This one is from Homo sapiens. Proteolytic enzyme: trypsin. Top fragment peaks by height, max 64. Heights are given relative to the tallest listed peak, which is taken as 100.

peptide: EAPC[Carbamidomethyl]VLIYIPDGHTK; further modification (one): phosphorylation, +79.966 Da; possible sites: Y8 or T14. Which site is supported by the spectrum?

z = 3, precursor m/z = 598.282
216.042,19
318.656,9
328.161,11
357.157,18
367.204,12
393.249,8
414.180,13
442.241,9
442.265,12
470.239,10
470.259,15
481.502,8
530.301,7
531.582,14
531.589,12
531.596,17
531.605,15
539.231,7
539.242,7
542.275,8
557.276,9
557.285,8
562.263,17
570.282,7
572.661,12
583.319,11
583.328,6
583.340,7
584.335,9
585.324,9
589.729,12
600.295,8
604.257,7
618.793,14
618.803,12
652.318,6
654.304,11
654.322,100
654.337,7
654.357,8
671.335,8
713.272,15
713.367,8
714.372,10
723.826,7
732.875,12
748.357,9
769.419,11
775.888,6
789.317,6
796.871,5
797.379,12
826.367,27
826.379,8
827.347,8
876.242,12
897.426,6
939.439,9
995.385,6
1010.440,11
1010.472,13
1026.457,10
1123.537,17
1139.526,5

Placement on Y8 fits y4 at 442.241, y6 at 654.322 and b8 at 1026.457; placement on T14 does not. Assigned site Y8: EAPC[Carbamidomethyl]VLIY[Phospho]IPDGHTK.

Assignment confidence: 0.99
Assigned peaks: 216.042 -> imm(Y(ph)), 318.656 -> y6-18(2+), 357.157 -> internal-PC[Carbamidomethyl]V, 367.204 -> y3-18, 442.241 -> y4, 531.589 -> y13(3+), 539.231 -> b5-18, 557.276 -> y5, 562.263 -> y9(2+), 583.328 -> internal-PC[Carbamidomethyl]VLI, 618.803 -> y10(2+), 652.318 -> b6-18, 654.322 -> y6, 748.357 -> y12(2+), 796.871 -> y13(2+), 1010.440 -> y8, 1026.457 -> b8, 1123.537 -> y9, 1139.526 -> b9